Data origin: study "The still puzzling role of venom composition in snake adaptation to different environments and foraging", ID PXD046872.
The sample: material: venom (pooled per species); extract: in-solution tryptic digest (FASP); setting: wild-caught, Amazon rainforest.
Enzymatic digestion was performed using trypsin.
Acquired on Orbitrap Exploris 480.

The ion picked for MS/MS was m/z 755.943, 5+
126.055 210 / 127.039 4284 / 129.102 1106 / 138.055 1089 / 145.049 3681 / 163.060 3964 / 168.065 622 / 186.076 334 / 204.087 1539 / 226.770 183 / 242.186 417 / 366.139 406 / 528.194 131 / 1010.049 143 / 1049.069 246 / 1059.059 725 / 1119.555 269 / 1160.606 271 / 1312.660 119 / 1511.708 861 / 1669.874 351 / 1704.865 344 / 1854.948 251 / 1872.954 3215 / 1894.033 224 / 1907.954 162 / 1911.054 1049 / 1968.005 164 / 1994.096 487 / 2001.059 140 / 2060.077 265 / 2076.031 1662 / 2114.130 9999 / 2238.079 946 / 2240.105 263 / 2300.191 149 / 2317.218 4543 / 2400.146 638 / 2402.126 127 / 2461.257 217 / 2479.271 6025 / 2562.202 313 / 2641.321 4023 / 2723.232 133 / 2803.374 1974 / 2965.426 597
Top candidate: no reliable match